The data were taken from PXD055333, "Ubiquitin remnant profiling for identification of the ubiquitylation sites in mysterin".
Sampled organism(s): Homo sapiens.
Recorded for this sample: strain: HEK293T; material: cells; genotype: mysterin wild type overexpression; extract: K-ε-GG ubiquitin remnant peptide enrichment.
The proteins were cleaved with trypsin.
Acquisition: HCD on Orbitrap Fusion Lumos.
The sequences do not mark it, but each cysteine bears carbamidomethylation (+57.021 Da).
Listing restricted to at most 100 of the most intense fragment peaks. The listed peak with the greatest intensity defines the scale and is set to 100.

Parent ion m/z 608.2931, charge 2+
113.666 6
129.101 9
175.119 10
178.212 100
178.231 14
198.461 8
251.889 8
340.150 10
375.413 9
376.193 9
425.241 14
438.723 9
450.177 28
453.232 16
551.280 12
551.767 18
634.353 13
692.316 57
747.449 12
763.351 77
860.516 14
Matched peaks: 175.119 y1, 450.177 y3, 692.316 y4, 763.351 y5, 438.723 y6^2+, 340.150 b3, 453.232 b4, 425.241 a4
Potential peptides: {"(pyro)-QDLLAK(gg)CDR": "99%"}
PTMs: cyclisation to pyroglutamate on the N-terminus and a diglycine remnant of ubiquitin on K6 | Elemental formula: C49H82N16O18S | Theoretical neutral mass: 1214.5714 Da | Mass error: +0.2 ppm | Share of listed intensity explained: 49% | Bond coverage: 5 of 8 | Source protein: Vinculin (VCL, P18206) | Residues the ladder does not order: Q1-L3, C7-D8